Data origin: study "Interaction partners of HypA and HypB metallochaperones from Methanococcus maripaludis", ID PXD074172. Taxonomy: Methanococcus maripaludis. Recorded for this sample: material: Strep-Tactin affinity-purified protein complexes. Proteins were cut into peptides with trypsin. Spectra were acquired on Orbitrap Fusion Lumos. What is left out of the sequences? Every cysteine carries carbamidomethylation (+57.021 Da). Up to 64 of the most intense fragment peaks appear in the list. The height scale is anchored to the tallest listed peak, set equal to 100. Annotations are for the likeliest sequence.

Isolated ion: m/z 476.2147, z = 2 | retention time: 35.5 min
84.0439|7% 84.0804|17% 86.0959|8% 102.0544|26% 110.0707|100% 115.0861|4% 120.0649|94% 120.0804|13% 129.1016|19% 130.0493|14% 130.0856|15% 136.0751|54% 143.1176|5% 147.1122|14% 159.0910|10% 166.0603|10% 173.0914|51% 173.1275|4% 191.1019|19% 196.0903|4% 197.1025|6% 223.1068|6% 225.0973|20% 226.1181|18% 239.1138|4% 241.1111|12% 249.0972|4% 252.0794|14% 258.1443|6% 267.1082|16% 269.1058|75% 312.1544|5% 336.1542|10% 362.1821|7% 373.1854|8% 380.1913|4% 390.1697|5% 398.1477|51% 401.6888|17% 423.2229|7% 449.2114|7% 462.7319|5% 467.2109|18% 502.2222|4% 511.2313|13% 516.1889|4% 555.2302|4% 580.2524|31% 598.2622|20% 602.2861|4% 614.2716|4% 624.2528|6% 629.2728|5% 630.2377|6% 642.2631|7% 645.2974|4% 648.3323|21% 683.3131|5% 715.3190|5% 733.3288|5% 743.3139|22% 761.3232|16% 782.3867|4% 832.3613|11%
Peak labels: y1 +T at 120.0649, y2 +A at 191.1019, b2 +MH at 269.1058, b3 +E at 398.1477, b4 +L at 511.2313, b5 +S at 598.2622, b6 +Y at 761.3232, b7 +A at 832.3613, y1-H2O at 102.0544, y2-H2O at 173.0914, y3-H2O at 336.1542, y7-H2O++ at 401.6888, b5-H2O at 580.2524, b6-H2O at 743.3139, a2 at 241.1111, a6 at 733.3288, precursor-H2O++ at 467.2109, int HE-CO at 239.1138, int HE-H2O at 249.0972, int HE at 267.1082, int HEL-H2O at 362.1821, int HEL at 380.1913, imm. E-H2O at 84.0439, imm. L/I at 86.0959, imm. H at 110.0707, imm. Y at 136.0751
Peptide: MHELSYAT
Reliability: firm
PTMs: none
Molecular formula: C41H62N10O14S
Monoisotopic mass: 950.4168 Da
Share of listed intensity explained: 69%
Bond coverage: 6 of 7
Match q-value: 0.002
Species: Methanococcus maripaludis
Measured neutral mass: 950.415 Da